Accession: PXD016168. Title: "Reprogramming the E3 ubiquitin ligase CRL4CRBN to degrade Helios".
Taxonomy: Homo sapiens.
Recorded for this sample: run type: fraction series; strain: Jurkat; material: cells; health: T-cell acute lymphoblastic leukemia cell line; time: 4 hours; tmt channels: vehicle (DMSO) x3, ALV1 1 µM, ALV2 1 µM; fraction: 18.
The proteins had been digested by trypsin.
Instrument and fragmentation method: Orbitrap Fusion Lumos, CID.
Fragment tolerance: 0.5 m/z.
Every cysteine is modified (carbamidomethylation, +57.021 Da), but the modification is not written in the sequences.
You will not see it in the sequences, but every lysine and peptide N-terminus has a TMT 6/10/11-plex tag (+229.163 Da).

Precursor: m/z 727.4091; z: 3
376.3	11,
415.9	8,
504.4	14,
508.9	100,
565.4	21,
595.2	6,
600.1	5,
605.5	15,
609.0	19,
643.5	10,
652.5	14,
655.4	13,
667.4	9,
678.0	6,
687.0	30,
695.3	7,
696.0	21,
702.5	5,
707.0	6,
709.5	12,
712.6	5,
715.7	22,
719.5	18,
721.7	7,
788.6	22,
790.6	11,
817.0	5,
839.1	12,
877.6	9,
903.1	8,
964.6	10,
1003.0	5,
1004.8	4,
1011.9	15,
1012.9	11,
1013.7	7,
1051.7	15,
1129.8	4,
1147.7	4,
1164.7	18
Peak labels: y1 (376.3) | y2 (504.4) | y3 (605.5) | y4 (719.5) | y5 (790.6) | y6 (877.6) | y7 (964.6) | y8 (1051.7) | y9 (1164.7) | b3^2 (415.9) | b5^2 (508.9) | b6 (1129.8) | b6^2 (565.4) | b7^2 (609.0) | b8^2 (652.5) | b9^2 (696.0) | b12^2 (839.1) | b13^2 (903.1) | y4-NH3 (702.5) | y9-NH3 (1147.7) | b7-H2O^2 (600.1) | b8-H2O^2 (643.5) | b9-H2O^2 (687.0) | b11^2 or y13-H2O^2 (788.6) | precursor-H2O^3 (721.7)
Candidate sequences:
1. KNEADISSSANTQK - 99%
Modified residues: only the fixed ones; Monoisotopic mass: 2179.2053 Da; Mass error: +0.1 ppm; Intensity explained: 76%; Source protein: PHD finger protein 20-like protein 1 (PHF20L1, A8MW92); Location: 321-334; Protein's organism: Homo sapiens; Order not shown by the fragments: K1-E3, A4-D5